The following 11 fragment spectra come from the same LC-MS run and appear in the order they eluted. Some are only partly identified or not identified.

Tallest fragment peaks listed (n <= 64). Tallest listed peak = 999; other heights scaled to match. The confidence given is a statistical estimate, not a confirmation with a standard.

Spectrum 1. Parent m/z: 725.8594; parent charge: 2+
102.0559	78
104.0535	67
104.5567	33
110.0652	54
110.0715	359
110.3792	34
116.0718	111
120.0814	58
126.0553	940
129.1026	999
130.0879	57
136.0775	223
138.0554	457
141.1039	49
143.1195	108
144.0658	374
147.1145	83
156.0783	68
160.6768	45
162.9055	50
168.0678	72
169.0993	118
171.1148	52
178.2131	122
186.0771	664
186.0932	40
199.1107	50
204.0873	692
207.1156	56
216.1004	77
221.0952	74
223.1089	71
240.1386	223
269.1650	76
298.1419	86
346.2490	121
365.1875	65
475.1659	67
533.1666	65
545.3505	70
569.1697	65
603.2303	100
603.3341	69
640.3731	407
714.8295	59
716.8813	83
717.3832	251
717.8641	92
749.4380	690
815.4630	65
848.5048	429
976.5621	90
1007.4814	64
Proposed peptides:
#1 MDNNQVGFAQAKK | 98%
Ions assigned:
104.0535 immonium M
120.0814 immonium F
129.1026 y1-18
130.0879 y1-17
147.1145 y1
346.2490 y3
475.1659 b4
545.3505 y5
603.2303 b5
749.4380 y7
848.5048 y8
976.5621 y9

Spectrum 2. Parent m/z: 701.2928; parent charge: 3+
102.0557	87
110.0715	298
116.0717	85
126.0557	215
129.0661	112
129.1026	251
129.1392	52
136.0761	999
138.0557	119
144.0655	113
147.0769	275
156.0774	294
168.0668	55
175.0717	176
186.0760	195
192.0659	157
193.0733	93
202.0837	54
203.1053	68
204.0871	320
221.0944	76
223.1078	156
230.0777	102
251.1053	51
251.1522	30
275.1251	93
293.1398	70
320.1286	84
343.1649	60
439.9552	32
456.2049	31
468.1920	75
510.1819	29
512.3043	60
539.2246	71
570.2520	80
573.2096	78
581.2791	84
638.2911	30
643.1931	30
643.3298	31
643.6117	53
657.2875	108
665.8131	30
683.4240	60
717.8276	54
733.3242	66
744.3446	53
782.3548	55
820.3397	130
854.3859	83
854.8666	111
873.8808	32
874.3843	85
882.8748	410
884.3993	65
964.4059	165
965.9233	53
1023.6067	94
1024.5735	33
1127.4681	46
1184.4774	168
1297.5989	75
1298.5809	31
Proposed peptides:
#1 SSYGGSEHLGGSYSYNYHH | 99%
Ions assigned:
102.0557 immonium E
110.0715 immonium H
136.0761 immonium Y
147.0769 a2
156.0774 y1
175.0717 b2
202.0837 internal GGS
221.0944 internal YG
223.1078 internal SY-28
251.1053 internal SY
251.1522 internal HL
275.1251 y2-18
293.1398 y2
320.1286 b3-18
456.2049 y3
820.3397 y6
882.8748 y16^2
964.4059 y17^2
1127.4681 y9
1184.4774 y10

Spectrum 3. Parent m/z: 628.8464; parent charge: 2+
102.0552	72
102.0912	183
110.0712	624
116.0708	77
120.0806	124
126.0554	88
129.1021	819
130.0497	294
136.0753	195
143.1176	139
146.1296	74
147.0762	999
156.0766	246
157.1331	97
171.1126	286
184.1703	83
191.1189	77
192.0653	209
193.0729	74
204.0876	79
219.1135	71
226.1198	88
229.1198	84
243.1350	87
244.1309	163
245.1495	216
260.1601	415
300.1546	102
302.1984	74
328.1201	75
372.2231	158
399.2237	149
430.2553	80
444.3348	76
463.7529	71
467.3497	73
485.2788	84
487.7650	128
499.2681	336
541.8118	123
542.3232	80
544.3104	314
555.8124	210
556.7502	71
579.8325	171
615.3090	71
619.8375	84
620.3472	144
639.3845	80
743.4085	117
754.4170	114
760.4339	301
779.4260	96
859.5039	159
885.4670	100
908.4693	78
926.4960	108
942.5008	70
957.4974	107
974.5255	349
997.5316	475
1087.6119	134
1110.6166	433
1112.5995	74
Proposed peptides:
#1 KDKPGLDTAALQ | 98%
Ions assigned:
130.0497 y1-17
147.0762 y1
226.1198 b2-18
243.1350 y2-17
244.1309 b2
260.1601 y2
372.2231 b3
463.7529 b9^2
485.2788 y5-18
499.2681 b10^2
555.8124 b11^2
619.8375 precursor-18^2
639.3845 b6
754.4170 b7
885.4670 y9
926.4960 b9
997.5316 b10
1110.6166 b11

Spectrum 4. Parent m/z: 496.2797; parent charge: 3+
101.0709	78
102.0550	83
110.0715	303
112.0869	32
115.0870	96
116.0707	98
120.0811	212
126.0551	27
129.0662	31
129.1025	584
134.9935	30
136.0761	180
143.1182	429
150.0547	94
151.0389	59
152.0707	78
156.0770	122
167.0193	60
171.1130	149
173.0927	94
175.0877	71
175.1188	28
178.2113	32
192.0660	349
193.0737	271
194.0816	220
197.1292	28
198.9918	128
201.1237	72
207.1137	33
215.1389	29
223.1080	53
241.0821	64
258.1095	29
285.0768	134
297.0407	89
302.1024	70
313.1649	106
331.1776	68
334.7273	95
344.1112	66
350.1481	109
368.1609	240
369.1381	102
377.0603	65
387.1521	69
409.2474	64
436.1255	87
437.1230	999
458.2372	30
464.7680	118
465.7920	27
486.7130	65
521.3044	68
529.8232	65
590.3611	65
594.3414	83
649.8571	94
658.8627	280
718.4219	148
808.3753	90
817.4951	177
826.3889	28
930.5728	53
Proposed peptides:
#1 AVEEQIVQSTKVR | 99%
Ions assigned:
101.0709 immonium Q
102.0550 immonium E
112.0869 immonium R-17
143.1182 a2
171.1130 b2
175.1188 y1
369.1381 internal EEQ-18
387.1521 internal EEQ
409.2474 y7^2
465.7920 y8^2
521.3044 y9-17^2
529.8232 y9^2
590.3611 y5
594.3414 y10^2
649.8571 y11-18^2
658.8627 y11^2
718.4219 y6
817.4951 y7
930.5728 y8

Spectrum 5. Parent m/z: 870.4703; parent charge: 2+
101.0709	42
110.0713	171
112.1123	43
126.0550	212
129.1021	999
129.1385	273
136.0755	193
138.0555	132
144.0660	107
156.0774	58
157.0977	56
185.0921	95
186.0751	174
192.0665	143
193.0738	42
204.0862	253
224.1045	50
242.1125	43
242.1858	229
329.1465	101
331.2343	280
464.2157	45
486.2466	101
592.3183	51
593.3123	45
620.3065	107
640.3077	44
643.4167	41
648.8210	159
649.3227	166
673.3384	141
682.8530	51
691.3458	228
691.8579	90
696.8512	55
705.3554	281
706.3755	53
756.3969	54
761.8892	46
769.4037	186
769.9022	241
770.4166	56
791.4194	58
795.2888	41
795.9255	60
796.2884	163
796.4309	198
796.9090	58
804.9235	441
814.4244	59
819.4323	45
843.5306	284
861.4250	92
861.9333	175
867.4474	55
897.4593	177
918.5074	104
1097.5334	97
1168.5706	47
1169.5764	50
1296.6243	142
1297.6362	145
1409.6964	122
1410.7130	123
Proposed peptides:
#1 PSGSYKAKYDAQLKAL | 99%
Ions assigned:
101.0709 immonium Q
136.0755 immonium Y
157.0977 a2
185.0921 b2
224.1045 b3-18
242.1125 b3
329.1465 b4
331.2343 y3
620.3065 b6
640.3077 b12-17^2
643.4167 y6
648.8210 b12^2
649.3227 b12^2 isotope
673.3384 b7-18
691.3458 b7
696.8512 b13-17^2
705.3554 b13^2
769.4037 b14^2
769.9022 y14-17^2
795.9255 b15-18^2
804.9235 b15^2
819.4323 b8
1097.5334 b10
1168.5706 b11
1169.5764 b11 isotope
1296.6243 b12
1297.6362 b12 isotope
1409.6964 b13

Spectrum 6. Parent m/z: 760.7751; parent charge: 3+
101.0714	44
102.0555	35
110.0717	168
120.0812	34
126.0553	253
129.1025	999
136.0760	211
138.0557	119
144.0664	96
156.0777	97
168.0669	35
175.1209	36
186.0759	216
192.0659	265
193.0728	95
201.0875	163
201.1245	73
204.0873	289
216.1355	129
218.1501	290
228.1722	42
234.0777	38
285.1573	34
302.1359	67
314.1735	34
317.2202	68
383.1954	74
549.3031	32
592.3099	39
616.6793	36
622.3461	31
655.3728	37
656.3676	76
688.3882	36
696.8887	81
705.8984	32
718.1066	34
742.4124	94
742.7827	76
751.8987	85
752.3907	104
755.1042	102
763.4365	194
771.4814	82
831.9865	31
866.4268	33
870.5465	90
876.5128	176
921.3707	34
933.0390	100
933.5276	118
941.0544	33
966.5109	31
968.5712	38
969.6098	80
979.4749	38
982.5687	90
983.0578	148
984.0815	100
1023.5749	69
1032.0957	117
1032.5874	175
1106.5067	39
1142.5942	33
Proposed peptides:
#1 EALSKPEHYKKVVGIANVVKA | 90%
Ions assigned:
102.0555 a1
110.0717 immonium H
136.0760 immonium Y
201.0875 b2
201.1245 y2-17
218.1501 y2
285.1573 internal ANV
314.1735 b3
317.2202 y3
383.1954 b4-18
592.3099 b10^2
656.3676 b11^2
696.8887 b12-18^2
705.8984 b12^2
755.1042 precursor-17^3
771.4814 y8
870.5465 y9
876.5128 y16^2
933.0390 b17^2
969.6098 y10
982.5687 b18^2
984.0815 y18^2
1023.5749 b19-17^2
1032.0957 b19^2

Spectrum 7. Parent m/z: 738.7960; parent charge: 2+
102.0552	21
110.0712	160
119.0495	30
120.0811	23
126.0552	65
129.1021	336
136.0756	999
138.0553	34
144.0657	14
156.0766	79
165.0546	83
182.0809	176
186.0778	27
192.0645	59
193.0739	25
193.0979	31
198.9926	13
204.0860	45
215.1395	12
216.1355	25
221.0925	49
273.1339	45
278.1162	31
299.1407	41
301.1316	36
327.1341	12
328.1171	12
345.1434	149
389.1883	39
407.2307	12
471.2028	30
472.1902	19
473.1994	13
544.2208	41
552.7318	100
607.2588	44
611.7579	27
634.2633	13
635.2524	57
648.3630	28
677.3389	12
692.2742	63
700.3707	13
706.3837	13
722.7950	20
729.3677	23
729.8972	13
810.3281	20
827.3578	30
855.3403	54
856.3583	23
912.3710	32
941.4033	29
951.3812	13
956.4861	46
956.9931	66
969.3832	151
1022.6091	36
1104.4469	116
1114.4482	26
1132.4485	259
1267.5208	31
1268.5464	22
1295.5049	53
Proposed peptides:
#1 YGGYGHGYGGYYY | 99%
Ions assigned:
110.0712 immonium H
136.0756 immonium Y
182.0809 y1
193.0979 a2
221.0925 b2
278.1162 b3
327.1341 y2-18
345.1434 y2
607.2588 a6
635.2524 b6
692.2742 b7
855.3403 b8
912.3710 b9
951.3812 b10-18
969.3832 b10
1104.4469 a11
1114.4482 b11-18
1132.4485 b11
1267.5208 a12
1295.5049 b12

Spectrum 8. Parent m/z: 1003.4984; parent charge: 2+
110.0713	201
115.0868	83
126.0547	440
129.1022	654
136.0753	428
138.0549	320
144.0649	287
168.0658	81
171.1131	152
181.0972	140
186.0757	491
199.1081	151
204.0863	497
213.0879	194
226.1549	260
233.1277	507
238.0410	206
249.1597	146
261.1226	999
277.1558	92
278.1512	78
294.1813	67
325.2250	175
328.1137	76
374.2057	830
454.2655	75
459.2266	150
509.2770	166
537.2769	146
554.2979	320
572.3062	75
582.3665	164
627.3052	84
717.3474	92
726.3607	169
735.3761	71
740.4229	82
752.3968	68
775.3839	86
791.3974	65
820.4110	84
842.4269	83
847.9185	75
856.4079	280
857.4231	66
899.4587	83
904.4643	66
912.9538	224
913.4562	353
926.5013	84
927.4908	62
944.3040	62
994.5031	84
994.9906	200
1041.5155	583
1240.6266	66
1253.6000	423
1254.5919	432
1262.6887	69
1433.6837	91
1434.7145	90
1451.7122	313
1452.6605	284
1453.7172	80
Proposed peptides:
#1 PKVEKSAGEDPDPTPYLY | 90%
Ions assigned:
136.0753 immonium Y
226.1549 b2
277.1558 y2-18
325.2250 b3
328.1137 internal DPD
374.2057 internal PYL
454.2655 b4
459.2266 internal PTPY
572.3062 internal PTPYL
582.3665 b5
627.3052 b12^2
717.3474 b14-18^2
726.3607 b14^2
735.3761 y6-18
740.4229 b7
856.4079 b16^2
912.9538 b17^2
913.4562 b17^2 isotope
926.5013 b9
994.5031 precursor-18^2
994.9906 precursor-17^2
1041.5155 b10
1253.6000 b12
1433.6837 b14-18
1451.7122 b14

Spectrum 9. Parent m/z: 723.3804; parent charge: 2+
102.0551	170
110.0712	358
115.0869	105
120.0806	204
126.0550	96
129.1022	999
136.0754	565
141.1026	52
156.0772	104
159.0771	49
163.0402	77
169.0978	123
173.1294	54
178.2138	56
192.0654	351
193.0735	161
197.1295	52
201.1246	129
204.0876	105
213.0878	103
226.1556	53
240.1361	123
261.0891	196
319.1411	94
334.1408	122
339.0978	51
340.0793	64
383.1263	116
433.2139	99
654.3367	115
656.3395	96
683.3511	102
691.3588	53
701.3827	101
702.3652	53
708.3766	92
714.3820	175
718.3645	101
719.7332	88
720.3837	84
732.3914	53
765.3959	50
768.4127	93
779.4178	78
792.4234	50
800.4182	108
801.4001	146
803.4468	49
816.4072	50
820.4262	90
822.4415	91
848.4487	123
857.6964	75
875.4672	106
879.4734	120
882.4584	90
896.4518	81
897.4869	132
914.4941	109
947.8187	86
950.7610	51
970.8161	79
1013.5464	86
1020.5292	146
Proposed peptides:
#1 FADVVIFHQNKQ | 60%
Ions assigned:
110.0712 immonium H
120.0806 immonium F
334.1408 b3
433.2139 b4
654.3367 y5
714.3820 precursor-18^2
792.4234 b7
801.4001 y6
914.4941 y7
1013.5464 y8

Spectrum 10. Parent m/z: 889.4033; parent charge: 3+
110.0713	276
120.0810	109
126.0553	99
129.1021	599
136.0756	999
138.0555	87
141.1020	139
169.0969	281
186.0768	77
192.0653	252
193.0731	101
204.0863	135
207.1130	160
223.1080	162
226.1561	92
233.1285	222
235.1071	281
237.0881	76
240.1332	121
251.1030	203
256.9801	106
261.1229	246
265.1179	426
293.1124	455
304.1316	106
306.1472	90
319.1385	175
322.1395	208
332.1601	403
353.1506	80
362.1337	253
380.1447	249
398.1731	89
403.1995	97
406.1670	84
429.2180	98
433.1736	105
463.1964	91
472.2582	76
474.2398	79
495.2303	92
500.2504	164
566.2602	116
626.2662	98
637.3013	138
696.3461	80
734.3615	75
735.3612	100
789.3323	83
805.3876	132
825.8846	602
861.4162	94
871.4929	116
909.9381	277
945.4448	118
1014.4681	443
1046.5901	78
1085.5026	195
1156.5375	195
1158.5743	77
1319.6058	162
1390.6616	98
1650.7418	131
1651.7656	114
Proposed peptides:
#1 YESYAYAPAPYAYAAPKYYGSHY | 99%
Ions assigned:
110.0713 immonium H
136.0756 immonium Y
141.1020 internal AP-28
169.0969 internal AP
207.1130 internal YA-28
223.1080 internal SY-28
226.1561 internal PK
233.1285 internal PY-28
235.1071 internal YA
240.1332 internal APA
251.1030 internal SY
261.1229 internal PY
265.1179 a2
293.1124 b2
304.1316 internal SYA-18
306.1472 internal AYA
319.1385 y2
322.1395 internal SYA
332.1601 internal YAP
362.1337 b3-18
380.1447 b3
398.1731 internal YAY
403.1995 internal AYAP
406.1670 y3
463.1964 y4
500.2504 internal PAPYA
566.2602 internal PYAYA
626.2662 y5
637.3013 internal PYAYAA
789.3323 y6
825.8846 y14^2
861.4162 y15^2
909.9381 y16^2
945.4448 y17^2
1014.4681 y8
1085.5026 y9
1156.5375 y10
1319.6058 y11
1390.6616 y12
1650.7418 y14

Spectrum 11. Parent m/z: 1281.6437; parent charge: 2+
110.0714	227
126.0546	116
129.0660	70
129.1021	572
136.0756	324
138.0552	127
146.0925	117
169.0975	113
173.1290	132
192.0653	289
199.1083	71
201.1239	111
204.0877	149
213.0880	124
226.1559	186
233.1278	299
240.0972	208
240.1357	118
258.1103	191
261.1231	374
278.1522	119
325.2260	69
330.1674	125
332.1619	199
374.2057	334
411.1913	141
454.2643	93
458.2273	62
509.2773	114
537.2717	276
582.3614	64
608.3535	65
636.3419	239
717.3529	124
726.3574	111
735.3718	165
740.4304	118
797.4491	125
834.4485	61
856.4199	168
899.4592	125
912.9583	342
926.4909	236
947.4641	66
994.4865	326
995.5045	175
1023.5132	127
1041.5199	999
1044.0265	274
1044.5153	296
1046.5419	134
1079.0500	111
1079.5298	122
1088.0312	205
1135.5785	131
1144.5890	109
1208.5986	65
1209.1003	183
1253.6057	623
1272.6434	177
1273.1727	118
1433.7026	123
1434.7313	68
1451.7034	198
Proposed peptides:
#1 PKVEKSAGEDPDPTPYLYVSLEQ | 90%
Ions assigned:
129.0660 y1-18
136.0756 immonium Y
173.1290 internal SL-28
199.1083 internal PT
201.1239 internal SL
213.0880 internal DP
226.1559 b2
233.1278 internal PY-28
258.1103 y2-18
261.1231 internal PY
325.2260 b3
330.1674 internal SLE
374.2057 internal PYL
411.1913 internal PDPT
454.2643 b4
458.2273 y4-18
537.2717 internal PYLY
582.3614 b5
636.3419 internal PYLYV
717.3529 b14-18^2
726.3574 b14^2
735.3718 internal PTPYLY
740.4304 b7
797.4491 b8
856.4199 b16^2
912.9583 b17^2
926.4909 b9
994.4865 b18^2
1023.5132 b10-18
1041.5199 b10
1044.0265 b19^2
1135.5785 b21-17^2
1208.5986 b22^2
1209.1003 b22^2 isotope
1253.6057 b12
1272.6434 precursor-18^2
1433.7026 b14-18
1451.7034 b14

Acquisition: The sample analysed here came from Diaphorina citri. The experiment did not involve protease digestion of the sample. Mass spectrometer used: Orbitrap Fusion Lumos.